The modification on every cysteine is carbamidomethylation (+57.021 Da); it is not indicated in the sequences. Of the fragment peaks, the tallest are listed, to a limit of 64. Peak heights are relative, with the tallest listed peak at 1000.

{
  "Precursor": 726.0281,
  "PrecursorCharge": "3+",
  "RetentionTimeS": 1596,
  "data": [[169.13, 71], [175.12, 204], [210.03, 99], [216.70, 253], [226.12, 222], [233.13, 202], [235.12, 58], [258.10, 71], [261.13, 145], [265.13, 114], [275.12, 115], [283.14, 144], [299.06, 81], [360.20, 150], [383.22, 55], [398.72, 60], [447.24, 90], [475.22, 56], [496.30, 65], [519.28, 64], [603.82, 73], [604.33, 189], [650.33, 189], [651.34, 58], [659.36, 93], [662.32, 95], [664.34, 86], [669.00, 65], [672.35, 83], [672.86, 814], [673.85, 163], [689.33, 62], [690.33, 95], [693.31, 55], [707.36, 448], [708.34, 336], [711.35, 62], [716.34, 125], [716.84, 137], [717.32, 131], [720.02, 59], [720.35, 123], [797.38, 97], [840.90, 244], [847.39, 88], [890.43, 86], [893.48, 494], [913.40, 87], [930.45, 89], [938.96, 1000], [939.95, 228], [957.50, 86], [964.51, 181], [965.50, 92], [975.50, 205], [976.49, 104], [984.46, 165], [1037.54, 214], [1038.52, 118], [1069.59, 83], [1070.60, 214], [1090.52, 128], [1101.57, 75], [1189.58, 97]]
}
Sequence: GNKPVSYEEAHAPHYIAHR (high)
Precursor error: +0.7 ppm | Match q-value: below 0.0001 | Taxon: Mus musculus | Measured neutral mass: 2175.062 Da
Fragment matches:
y1	175.12
b3-NH3	283.14
y3	383.22
y6++	398.72
y7++	447.24
y4	496.30
y5	659.36
y17+++	669.00
p-H2O+++	720.02
p-NH3+++	720.35
y13++	797.38
b15++	840.90
y15++	890.43
y7	893.48
y16-NH3++	930.45
y16++	938.96
y8	964.51
y9	1101.57

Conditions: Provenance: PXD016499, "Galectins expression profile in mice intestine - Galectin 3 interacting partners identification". The sample under study is from Mus musculus. The sample: strain: C57BL/6; material: jejunum enterocytes. Enzyme: trypsin. The method of fragmentation was HCD.